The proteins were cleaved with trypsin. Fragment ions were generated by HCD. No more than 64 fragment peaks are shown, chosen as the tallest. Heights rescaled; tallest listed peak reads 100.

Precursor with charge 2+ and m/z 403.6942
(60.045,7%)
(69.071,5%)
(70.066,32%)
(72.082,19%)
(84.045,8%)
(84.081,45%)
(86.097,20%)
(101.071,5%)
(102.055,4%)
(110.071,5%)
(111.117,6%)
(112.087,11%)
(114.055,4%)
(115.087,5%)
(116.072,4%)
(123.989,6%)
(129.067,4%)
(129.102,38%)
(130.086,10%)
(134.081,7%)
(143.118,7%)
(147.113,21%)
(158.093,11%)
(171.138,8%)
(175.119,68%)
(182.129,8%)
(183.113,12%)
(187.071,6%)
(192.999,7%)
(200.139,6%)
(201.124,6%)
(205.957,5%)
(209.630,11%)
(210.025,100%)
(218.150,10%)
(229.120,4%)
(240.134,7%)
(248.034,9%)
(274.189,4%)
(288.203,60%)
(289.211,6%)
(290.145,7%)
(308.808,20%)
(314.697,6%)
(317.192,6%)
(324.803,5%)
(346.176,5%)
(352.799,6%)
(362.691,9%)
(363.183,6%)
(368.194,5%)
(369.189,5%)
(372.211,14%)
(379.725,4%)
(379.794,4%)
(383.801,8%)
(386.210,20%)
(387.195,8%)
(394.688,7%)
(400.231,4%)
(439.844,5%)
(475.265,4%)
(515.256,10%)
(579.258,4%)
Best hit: QVDM[Oxidation]AAR
P(correct): 90%
Molecular formula: C31H55N11O12S; Explained intensity: 20%; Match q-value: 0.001; Neutral mass: 805.374 Da; Order not shown by the fragments: Q1-V2, D3-M4
Interpreted peaks:
* 175.12 = y1
* 317.19 = y3
* 579.26 = y5
* 158.09 = y1-NH3
* 400.23 = y4-CH4SO
* 515.26 = y5-CH4SO
* 101.07 = a1
* 200.14 = a2
* 394.69 = p-H2O²⁺
* 72.08 = immonium V
* 84.05 = immonium Q-NH3
* 112.09 = immonium R-NH3